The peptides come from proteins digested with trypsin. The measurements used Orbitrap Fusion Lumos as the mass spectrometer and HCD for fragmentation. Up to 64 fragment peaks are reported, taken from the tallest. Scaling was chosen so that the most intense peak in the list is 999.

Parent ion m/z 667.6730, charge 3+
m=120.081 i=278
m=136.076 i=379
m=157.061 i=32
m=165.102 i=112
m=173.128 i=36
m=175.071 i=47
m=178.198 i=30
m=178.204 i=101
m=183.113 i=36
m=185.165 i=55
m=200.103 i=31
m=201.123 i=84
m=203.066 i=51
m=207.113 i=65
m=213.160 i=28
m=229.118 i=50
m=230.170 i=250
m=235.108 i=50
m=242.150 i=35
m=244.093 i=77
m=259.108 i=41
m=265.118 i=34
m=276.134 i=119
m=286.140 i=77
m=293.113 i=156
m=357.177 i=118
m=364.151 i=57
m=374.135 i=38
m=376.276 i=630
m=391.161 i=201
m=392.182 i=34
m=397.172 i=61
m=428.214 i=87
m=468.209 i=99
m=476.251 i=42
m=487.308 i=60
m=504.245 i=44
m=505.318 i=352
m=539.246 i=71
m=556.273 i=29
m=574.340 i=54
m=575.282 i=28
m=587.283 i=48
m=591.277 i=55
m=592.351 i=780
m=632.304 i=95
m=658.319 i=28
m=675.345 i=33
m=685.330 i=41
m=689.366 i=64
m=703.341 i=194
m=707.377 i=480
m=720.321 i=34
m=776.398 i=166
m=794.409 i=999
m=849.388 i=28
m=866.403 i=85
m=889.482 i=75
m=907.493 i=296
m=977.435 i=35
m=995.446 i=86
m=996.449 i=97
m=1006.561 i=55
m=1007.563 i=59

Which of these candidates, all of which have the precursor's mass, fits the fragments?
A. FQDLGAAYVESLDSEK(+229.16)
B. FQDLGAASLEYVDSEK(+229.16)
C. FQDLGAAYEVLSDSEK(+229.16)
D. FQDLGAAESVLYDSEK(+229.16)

Answer: C
Counting the matched b and y ions gives 11 for A, 9 for B, 14 for C and 9 for D.

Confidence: high
Annotation:
ion	m/z
F immonium	120.081
Y immonium	136.076
int(LS-CO)	173.128
int(SD-CO)	175.071
int(LS-H2O)	183.113
int(VL-CO)	185.165
int(GAA)	200.103
int(LS)	201.123
int(SD)	203.066
int(AY-CO)	207.113
int(VL)	213.160
int(DL)	229.118
whole tag	230.170
int(AY)	235.108
int(LGA)	242.150
int(QD)	244.093
b2-NH3	259.108
int(YE-CO)	265.118
b2	276.134
int(DLG)	286.140
int(YE)	293.113
int(QDL)	357.177
int(AYE)	364.151
b3-NH3	374.135
y1	376.276
b3	391.161
int(YEV)	392.182
a4	476.251
y2-H2O	487.308
b4	504.245
y2	505.318
y3-H2O	574.340
y3	592.351
b6	632.304
a7	675.345
b7-H2O	685.330
y4-H2O	689.366
b7	703.341
y4	707.377
y5-H2O	776.398
y5	794.409
b8	866.403
y6-H2O	889.482
y6	907.493
b9-H2O	977.435
b9	995.446
b9 iso1	996.449
y7	1006.561
y7 iso1	1007.563